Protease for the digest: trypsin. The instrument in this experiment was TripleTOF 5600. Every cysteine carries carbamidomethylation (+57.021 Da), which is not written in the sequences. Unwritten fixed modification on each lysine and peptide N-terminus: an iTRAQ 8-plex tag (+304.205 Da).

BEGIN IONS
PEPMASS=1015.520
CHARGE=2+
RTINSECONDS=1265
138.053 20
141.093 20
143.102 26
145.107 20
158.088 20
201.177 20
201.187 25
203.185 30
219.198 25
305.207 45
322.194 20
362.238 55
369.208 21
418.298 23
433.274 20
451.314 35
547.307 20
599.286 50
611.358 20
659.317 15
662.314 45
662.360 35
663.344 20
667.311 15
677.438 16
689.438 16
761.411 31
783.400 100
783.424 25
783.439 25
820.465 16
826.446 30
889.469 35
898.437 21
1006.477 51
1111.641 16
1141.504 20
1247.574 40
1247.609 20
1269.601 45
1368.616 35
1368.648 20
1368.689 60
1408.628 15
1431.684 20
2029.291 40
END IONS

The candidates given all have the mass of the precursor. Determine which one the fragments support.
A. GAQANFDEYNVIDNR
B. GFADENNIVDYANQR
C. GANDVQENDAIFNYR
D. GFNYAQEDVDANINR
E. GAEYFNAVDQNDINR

GANDVQENDAIFNYR, candidate C.

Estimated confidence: 99%
Ion assignments:
- b1, 362.238
- b2, 433.274
- b3, 547.307
- y4, 599.286
- b5, 761.411
- y6, 783.424
- b6, 889.469
- y7, 898.437
- precursor-H2O++, 1006.477
- b9, 1247.574
- y10, 1269.601
- y11, 1368.648
- b11, 1431.684